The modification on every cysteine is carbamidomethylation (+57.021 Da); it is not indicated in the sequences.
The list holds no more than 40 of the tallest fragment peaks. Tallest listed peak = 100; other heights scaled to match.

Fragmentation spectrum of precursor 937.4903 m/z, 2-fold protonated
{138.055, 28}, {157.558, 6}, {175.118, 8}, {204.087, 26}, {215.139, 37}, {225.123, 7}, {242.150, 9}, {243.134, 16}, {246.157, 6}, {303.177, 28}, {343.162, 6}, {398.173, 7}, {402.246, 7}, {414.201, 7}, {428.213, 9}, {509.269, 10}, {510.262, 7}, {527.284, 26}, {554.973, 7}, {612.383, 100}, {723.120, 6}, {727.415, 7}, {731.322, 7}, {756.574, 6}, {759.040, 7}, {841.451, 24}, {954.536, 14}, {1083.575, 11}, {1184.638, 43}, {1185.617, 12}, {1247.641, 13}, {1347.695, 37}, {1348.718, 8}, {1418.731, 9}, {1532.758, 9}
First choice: EIVNAYTELNDPIVQR - 99%
Modifications: none; Molecular formula: C82H132N22O28; Error: +4.2 ppm; Bonds covered: 13 of 15; Protein: Lysine--tRNA ligase (TRIADDRAFT_50208, B3RVL3); Precursor neutral mass: 1872.966 Da; Stretches of unproven order: E1-I2, P12-I13
Fragment assignments:
mz,ion
175.12,y(1)
303.18,y(2)
402.25,y(3)
612.38,y(5)
727.42,y(6)
841.45,y(7)
954.54,y(8)
1083.58,y(9)
1184.64,y(10)
1347.70,y(11)
1418.73,y(12)
1532.76,y(13)
243.13,b(2)
527.28,b(5)
225.12,b(2)-H2O
509.27,b(5)-H2O
510.26,b(5)-NH3
215.14,a(2)
343.16,int. LND

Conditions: The biological material was derived from Trichoplax sp. H2. The sample: material: whole animals. Digestion was done with trypsin. These are HCD spectra acquired on Q Exactive.